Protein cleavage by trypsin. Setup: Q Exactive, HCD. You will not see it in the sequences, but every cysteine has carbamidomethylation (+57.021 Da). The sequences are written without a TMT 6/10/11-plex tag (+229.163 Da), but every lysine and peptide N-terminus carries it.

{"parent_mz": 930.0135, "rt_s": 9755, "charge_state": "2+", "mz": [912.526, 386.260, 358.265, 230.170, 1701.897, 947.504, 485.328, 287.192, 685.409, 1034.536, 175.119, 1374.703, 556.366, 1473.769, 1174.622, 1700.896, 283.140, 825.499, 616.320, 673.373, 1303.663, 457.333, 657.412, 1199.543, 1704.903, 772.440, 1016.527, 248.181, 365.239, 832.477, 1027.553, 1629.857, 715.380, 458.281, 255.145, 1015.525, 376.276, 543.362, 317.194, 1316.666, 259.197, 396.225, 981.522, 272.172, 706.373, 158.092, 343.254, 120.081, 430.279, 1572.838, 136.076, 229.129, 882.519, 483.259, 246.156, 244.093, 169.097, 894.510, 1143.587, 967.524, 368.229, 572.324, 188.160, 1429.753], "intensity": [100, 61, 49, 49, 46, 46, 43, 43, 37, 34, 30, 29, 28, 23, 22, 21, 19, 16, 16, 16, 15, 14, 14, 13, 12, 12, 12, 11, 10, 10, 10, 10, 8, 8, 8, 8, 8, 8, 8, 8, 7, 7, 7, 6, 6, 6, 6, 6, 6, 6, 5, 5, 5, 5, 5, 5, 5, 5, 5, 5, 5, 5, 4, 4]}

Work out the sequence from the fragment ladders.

For the precursor at m/z 930.0135 in charge state 2+, the neutral mass is 1858.012 Da.

y ladder as read from the C-terminus, with water plus a proton (19.018) as the base:
y1 175.119: +156.101 = R
y2 246.156: +71.037 = A
y3 317.194: +71.038 = A
y4 430.279: +113.085 = L/I
y5 543.362: +113.083 = L/I
y ion 825.499: +282.137 = residues not identified by this step
y ion 912.526: +87.027 = S
y ion 1027.553: +115.027 = D
y ion 1174.622: +147.069 = F
y ion 1303.663: +129.041 = E
y ion 1374.703: +71.040 = A
y ion 1473.769: +99.066 = V
y ion 1572.838: +99.069 = V
Between the last y ion and the whole peptide (MH+): 286.18 = G with the terminal +229.16

b series, read from the N-terminus, starting from a proton (1.007):
b1 287.192: +286.185 = G with the terminal +229.16
b2 386.260: +99.068 = V
b3 485.328: +99.068 = V
b4 556.366: +71.038 = A
b5 685.409: +129.043 = E
b6 832.477: +147.068 = F
b7 947.504: +115.027 = D
b8 1034.536: +87.032 = S
b ion 1316.666: +282.130 = residues not identified by this step
b ion 1429.753: +113.087 = L/I

So far the sequence reads GVVAEFDS[282.130 Da]LLAAR, with masses in place of the unread parts. Any L could be I.

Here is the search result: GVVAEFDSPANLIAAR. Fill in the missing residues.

PAN accounts for the 282.130 gap (calc. 282.133).
The peptide's calculated mass is 1858.015 Da.

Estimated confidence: 99%
Fragment matches: 175.119 -> y1+ | 246.156 -> y2+ | 317.194 -> y3+ | 430.279 -> y4+ | 543.362 -> y5+ | 825.499 -> y8+ | 912.526 -> y9+ | 1027.553 -> y10+ | 1174.622 -> y11+ | 1303.663 -> y12+ | 1374.703 -> y13+ | 1473.769 -> y14+ | 1572.838 -> y15+ | 287.192 -> b1+ | 386.260 -> b2+ | 485.328 -> b3+ | 556.366 -> b4+ | 685.409 -> b5+ | 832.477 -> b6+ | 947.504 -> b7+ | 1034.536 -> b8+ | 1316.666 -> b11+ | 1429.753 -> b12+ | 158.092 -> y1-NH3+ | 229.129 -> y2-NH3+ | 894.510 -> y9-H2O+ | 1016.527 -> b8-H2O+ | 259.197 -> a1+ | 358.265 -> a2+ | 457.333 -> a3+ | 657.412 -> a5+ | 169.097 -> int. PA | 283.140 -> int. PAN | 396.225 -> int. PANL | 120.081 -> F immonium | 230.170 -> cleaved tag